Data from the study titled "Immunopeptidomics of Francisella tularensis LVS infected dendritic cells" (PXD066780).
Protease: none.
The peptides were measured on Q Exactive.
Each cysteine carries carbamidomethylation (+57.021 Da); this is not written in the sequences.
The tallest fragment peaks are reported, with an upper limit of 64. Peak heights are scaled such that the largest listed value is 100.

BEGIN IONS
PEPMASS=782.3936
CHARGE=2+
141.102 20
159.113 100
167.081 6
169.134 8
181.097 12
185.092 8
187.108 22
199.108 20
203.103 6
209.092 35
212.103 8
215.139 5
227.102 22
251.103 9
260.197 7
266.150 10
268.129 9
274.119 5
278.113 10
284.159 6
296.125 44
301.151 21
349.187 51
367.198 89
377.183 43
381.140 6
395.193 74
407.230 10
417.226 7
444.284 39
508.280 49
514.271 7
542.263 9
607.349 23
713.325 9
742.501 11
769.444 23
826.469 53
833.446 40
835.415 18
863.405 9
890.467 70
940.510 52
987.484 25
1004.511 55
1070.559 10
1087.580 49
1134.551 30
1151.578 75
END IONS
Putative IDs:
1. EPSVFNGPEVTM[Oxidation]LK (confidence 0.99)
Modifications: oxidation on M12
Chemical formula: C69H110N16O23S
Theoretical neutral mass: 1562.7650 Da
Matched intensity: 73%
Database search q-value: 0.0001
Neutral mass: 1562.773 Da
Order not fixed by the main ion series: E1-P2, S3-V4, P8-E9, L13-K14
Annotated peaks:
internal-SV-CO: 159.11
internal-PS-H2O: 167.08
internal-PS: 185.09
internal-SV: 187.11
a2: 199.11
b2-H2O: 209.09
b2: 227.10
y2: 260.20
internal-PSV-H2O: 266.15
internal-PSV: 284.16
b3-H2O: 296.13
b4-H2O: 395.19
y3: 407.23
y7(2+): 417.23
y4-CH4SO: 444.28
y4: 508.28
b5-H2O: 542.26
y5: 607.35
b7-H2O: 713.33
y7-CH4SO: 769.44
y8-CH4SO: 826.47
y7: 833.45
y8: 890.47
y9-CH4SO: 940.51
y9-NH3: 987.48
y9: 1004.51
y10-CH4SO: 1087.58
y10-NH3: 1134.55
y10: 1151.58